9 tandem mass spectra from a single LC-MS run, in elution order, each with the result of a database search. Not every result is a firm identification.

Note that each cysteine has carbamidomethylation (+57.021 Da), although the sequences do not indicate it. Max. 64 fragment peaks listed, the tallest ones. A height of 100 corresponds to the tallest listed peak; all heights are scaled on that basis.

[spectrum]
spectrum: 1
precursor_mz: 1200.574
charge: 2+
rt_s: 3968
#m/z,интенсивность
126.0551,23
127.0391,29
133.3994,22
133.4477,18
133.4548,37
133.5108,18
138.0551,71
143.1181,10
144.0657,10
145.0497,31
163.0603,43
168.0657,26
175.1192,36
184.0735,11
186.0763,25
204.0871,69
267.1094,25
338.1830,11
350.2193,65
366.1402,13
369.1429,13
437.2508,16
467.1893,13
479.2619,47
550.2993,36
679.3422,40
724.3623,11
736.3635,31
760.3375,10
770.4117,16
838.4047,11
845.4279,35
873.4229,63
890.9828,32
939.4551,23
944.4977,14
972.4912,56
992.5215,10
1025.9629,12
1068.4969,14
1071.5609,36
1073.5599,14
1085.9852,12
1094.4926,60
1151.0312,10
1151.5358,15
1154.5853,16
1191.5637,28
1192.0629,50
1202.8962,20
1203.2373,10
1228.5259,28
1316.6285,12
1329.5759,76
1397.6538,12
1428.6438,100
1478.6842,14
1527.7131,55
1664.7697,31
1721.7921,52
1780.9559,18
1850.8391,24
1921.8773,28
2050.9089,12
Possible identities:
#1 VLHEAEGHVVTCETNTGEVYR (confidence 0.99)
Source protein: Small nuclear ribonucleoprotein Sm D3 (101744663, A0A8R2AMT6) | Measured neutral mass: 2399.133 Da | Residues the ladder does not order: T16-E18
Fragment assignments: y1 175.12; y2 338.18; y3 437.25; y6 724.36; y7 838.40; y8 939.46; y9 1068.50; y10 1228.53; y11 1329.58; y12 1428.64; y13 1527.71; y14 1664.77; y15 1721.79; y16 1850.84; y17 1921.88; y18 2050.91; y18^2+ 1025.96; y19^2+ 1094.49; y20^2+ 1151.03; b3 350.22; b4 479.26; b5 550.30; b6 679.34; b7 736.36; b8 873.42; b9 972.49; b10 1071.56; y19-17^2+ 1085.99; a8 845.43; a9 944.50; p-18^2+ 1191.56; p-17^2+ 1192.06; int HE 267.11; int HEAE 467.19; y20^2+ M+1 1151.54

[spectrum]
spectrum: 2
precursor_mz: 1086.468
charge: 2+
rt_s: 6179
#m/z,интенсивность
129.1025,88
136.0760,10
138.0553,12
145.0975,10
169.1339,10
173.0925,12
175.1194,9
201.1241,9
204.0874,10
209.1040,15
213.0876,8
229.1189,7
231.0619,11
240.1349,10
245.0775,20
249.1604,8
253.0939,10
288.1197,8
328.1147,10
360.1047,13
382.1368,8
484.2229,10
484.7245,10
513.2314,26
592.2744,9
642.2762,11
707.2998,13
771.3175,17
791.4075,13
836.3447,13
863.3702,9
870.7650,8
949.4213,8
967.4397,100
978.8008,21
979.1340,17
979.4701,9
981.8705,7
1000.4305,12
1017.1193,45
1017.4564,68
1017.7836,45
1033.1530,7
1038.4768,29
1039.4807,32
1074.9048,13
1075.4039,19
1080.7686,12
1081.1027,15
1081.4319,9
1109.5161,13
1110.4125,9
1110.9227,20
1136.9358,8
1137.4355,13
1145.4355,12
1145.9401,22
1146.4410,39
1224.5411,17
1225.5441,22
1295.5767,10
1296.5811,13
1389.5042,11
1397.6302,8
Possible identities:
#1 YLTENCDYLHNVECGER (confidence 0.60)
Measured neutral mass: 2170.921 Da
Fragment assignments: y1 175.12; y7 863.37; y8 1000.43; a2 249.16; immonium Y 136.08

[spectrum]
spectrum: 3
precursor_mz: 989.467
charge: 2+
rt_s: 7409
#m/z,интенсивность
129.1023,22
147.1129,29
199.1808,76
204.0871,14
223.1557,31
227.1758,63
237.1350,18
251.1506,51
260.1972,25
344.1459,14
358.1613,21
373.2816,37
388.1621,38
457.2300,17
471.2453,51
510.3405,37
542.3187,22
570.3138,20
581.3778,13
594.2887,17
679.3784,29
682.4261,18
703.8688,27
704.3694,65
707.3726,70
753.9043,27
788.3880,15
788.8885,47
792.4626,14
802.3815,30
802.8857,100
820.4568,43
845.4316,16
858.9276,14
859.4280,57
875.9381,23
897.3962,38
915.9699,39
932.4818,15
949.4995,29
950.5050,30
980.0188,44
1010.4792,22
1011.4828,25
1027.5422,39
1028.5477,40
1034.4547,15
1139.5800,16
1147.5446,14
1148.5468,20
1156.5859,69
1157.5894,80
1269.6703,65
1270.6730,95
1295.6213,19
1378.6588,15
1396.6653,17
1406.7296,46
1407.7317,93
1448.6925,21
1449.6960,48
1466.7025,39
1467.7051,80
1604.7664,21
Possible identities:
#1 SYHIFYQM(ox)MSGSVNGLK (confidence 0.35)
#2 SYHIFYQMM(ox)SGSVNGLK (confidence 0.15)
Same sequence; the site is what is uncertain.
Measured neutral mass: 1976.919 Da
Fragment assignments for the first candidate: y1 147.11; y2 260.20; b3 388.16; y1-18 129.10

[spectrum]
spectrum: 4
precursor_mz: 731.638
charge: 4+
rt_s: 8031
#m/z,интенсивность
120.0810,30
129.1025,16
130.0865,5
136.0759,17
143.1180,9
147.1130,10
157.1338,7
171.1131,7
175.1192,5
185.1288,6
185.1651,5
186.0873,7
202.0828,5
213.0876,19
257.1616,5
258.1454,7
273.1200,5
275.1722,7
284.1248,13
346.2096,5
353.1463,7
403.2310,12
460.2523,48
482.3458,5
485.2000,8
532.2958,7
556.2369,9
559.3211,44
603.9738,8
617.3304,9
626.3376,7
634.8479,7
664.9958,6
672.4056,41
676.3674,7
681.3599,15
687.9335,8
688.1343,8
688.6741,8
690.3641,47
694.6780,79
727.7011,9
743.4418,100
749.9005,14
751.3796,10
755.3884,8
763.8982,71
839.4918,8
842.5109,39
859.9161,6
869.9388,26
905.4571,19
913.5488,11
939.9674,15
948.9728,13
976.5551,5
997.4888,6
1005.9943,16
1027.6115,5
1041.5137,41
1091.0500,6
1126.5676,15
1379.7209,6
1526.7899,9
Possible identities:
#1 RVIIWGNHSSTQFPDASNAVAIVGGAQK (confidence 0.99)
Measured neutral mass: 2922.523 Da | Residues the ladder does not order: R1-I4, W5-N7, S10-T11, P14-D15
Fragment assignments: y1 147.11; y2 275.17; y3 346.21; y4 403.23; y5 460.25; y6 559.32; y7 672.41; y8 743.44; y9 842.51; y10 913.55; b4 482.35; b7 839.49; b8 976.56; b9^2+ 532.30; b11^2+ 626.34; b12 1379.72; b12^2+ 690.36; b13 1526.79; b13^2+ 763.90; b15^2+ 869.94; b16^2+ 905.46; b16^3+ 603.97; b17^2+ 948.97; b18^2+ 1005.99; b19^2+ 1041.51; b19^3+ 694.68; b20^2+ 1091.05; b20^3+ 727.70; b21^2+ 1126.57; b21^3+ 751.38; y1-18 129.10; y1-17 130.09; y2-18 257.16; y2-17 258.15; b2-17^2+ 120.08; b11-18^2+ 617.33; b12-18^2+ 681.36; b13-17^2+ 755.39; b17-18^2+ 939.97; b18-17^2+ 997.49; int AV-28 143.12; int AI-28 157.13; int AV 171.11; int AI 185.13; int NA 186.09; int SN 202.08; int PD 213.09; int ASN 273.12; int PDA 284.12; int PDASN 485.20; int PDASNA 556.24

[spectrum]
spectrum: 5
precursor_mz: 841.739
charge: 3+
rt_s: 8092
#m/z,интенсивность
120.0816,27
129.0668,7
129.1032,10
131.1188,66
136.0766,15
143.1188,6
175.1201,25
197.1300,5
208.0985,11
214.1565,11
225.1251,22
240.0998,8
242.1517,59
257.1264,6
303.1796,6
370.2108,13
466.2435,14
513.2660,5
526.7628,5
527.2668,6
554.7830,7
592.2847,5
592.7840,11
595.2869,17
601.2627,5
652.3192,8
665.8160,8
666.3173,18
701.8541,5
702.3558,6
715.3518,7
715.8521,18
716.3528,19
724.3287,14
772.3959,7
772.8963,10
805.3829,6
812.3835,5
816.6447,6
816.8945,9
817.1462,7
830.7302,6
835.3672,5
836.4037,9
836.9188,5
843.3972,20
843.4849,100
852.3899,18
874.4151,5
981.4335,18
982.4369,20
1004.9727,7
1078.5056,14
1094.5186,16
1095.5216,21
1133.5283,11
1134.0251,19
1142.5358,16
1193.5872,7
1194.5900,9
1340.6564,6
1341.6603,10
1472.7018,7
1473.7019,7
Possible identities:
#1 LQQFFNHHMFVLEQEEYQR (confidence 0.99)
Measured neutral mass: 2522.195 Da | Residues the ladder does not order: L1-Q2, F4-H8
Fragment assignments: y1 175.12; y2 303.18; y3 466.24; y4 595.29; y5 724.33; y6 852.39; y7 981.43; y8 1094.52; y9 1193.59; y10 1340.66; b2 242.15; b3 370.21; b8^2+ 526.76; b9^2+ 592.28; b10^2+ 665.82; b11^2+ 715.35; y6-17 835.37; b2-17 225.13; a2 214.16; immonium F 120.08; immonium Y 136.08; b8^2+ M+1 527.27; y7 M+1 982.44; y8 M+1 1095.52; y9 M+1 1194.59

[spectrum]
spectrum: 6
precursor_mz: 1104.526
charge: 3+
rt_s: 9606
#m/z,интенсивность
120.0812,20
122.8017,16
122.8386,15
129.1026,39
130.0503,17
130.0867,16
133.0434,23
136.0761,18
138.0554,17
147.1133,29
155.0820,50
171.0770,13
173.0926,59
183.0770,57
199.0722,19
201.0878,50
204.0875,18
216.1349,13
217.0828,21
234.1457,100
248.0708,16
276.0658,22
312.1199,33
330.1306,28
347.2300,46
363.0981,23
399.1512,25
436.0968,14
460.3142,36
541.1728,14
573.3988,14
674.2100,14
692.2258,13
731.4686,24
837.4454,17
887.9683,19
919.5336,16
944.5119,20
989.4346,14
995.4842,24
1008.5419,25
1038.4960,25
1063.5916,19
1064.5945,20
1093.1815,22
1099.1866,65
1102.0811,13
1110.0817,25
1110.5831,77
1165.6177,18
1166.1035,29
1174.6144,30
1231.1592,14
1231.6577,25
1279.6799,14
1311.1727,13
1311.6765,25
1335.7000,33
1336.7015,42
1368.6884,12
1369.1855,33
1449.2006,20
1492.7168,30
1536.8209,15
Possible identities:
#1 EAESCDCLQGFQLTHSLGGGTGSGMGTLLLSK (confidence 0.45)
#2 EAESCDCLQGFQLTHSLGGGTGSGMGTLLISK (confidence 0.45)
Leucine and isoleucine cannot be told apart here.
Measured neutral mass: 3310.556 Da
Fragment assignments for the first candidate: y1 147.11; y2 234.15; y3 347.23; y4 460.31; y5 573.40; y7 731.47; y9 919.53; y11 1063.59; y15 1335.70; y23^2+ 1110.08; b2 201.09; b3 330.13; b6 692.23; y1-18 129.10; y1-17 130.09; y2-18 216.13; b2-18 183.08; b3-18 312.12; b4-18 399.15; b6-18 674.21; a2 173.09; int SCD 363.10; int CDC 436.10; immonium F 120.08; immonium C(cam) 133.04; y11 M+1 1064.59; y15 M+1 1336.70

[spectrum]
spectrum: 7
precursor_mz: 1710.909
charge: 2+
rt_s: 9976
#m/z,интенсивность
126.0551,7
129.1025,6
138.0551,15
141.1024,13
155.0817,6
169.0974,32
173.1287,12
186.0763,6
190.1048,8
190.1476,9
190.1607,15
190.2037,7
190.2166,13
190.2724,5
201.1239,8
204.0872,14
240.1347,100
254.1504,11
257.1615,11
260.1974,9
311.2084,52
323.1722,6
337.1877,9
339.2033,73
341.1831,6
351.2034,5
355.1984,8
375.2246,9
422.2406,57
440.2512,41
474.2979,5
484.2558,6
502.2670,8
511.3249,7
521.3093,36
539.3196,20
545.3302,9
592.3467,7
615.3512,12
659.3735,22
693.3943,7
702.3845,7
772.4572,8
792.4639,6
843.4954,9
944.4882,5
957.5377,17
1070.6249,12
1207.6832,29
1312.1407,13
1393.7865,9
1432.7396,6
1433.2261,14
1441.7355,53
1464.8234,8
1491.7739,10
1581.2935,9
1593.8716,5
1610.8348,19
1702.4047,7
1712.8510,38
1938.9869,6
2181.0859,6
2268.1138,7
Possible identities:
#1 TVPAAVPGVTFLSGGQSEEEASVHLNAINAVDLK (confidence 0.99)
Measured neutral mass: 3419.803 Da | Residues the ladder does not order: T1-V2, P3-A5, P7-G8, T10-L12, G14-Q16, S17-E19, S22-V23, L33-K34
Fragment assignments: y2 260.20; y3 375.22; y4 474.30; y5 545.33; y6 659.37; y7 772.46; y8 843.50; y9 957.54; y10 1070.62; y11 1207.68; y13 1393.79; y14 1464.82; y15 1593.87; y18 1938.99; y21 2181.09; y22 2268.11; y28^2+ 1441.74; y32^2+ 1610.83; b2 201.12; b5 440.25; b6 539.32; b8 693.39; b9 792.46; b32^2+ 1581.29; y1-18 129.10; y28-18^2+ 1432.74; y28-17^2+ 1433.23; b4-18 351.20; b5-18 422.24; b6-18 521.31; a2 173.13; a6 511.32; int PA-28 141.10; int PG 155.08; int PA 169.10; int PAA 240.13; int VPG 254.15; int VPAA 339.20; int PGVT 355.20; int PGVTF 502.27; int PGVTFL 615.35

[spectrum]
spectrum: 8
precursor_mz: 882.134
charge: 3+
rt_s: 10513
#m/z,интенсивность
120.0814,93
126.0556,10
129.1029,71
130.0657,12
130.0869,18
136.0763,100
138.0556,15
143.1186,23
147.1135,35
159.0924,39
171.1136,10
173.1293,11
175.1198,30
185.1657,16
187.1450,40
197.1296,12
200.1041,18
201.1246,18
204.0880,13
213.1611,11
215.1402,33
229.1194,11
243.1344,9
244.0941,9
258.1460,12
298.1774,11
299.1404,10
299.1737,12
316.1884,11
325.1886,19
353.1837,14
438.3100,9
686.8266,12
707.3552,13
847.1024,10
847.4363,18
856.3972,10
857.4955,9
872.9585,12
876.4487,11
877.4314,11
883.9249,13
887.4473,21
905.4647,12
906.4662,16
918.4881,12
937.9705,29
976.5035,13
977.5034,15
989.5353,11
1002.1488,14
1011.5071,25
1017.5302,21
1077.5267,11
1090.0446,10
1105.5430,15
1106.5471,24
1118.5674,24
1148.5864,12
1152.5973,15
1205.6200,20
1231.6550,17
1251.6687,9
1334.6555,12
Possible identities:
#1 (pyro)-QAGLIDSHLVMHQLTCNGVLEGIR (confidence 0.90)
Measured neutral mass: 2643.380 Da | Residues the ladder does not order: Q1-L4, D6-V10, H12-Q13, T15-C16, N17-I23
Fragment assignments: y1 175.12; y8 857.50; y10 1118.57; y11 1231.66; y19^2+ 1090.04; b4 353.18; b10 1017.53; b11 1148.59; b13^2+ 707.36; b20-17^2+ 1077.53; a4 325.19; p-17^3+ 876.45

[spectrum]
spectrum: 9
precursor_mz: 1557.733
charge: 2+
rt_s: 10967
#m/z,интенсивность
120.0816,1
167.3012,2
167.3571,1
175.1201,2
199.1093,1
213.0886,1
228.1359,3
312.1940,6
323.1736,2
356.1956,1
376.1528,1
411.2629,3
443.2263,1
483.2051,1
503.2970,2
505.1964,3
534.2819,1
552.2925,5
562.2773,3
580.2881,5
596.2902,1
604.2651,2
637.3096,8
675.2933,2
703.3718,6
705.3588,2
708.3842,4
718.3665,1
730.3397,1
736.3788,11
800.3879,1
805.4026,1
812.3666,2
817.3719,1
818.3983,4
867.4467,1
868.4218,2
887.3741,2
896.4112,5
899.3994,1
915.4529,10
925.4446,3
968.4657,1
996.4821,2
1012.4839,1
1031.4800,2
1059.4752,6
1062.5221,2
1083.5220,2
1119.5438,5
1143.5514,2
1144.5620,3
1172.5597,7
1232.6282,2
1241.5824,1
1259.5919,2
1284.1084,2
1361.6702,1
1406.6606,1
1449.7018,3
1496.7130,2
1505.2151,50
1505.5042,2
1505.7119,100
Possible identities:
#1 TDPPQCLSLAWSTDGQTLFAGYSDNTIR (confidence 0.90)
Measured neutral mass: 3113.451 Da | Residues the ladder does not order: T1-D2, P3-L7, W11-L18, S23-D24, N25-I27
Fragment assignments: y1 175.12; y4 503.30; y6 705.36; y7 868.42; y8 925.44; y9 996.48; y10 1143.55; y26^2+ 1449.70; b7 812.37; b8 899.40; b9 1012.48; b10 1083.52; immonium F 120.08

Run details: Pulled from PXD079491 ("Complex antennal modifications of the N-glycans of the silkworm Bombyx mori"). Species: Bombyx mori. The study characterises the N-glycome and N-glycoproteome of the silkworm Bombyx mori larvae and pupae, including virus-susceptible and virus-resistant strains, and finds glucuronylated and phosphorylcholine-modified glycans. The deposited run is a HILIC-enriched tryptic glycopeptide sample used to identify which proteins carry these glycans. Silkworm proteins, HILIC-enriched and trypsin-digested in solution (or gel bands in-gel digested), run on an Ultimate 3000 nano-HPLC with PepMap precolumn and a Q Exactive HF by LC-MS/MS. Conditions of this sample: extract: HILIC glycopeptide enrichment, trypsin in-solution digest. Protease: trypsin. Instrument used: Q Exactive HF. Fragmentation used: HCD.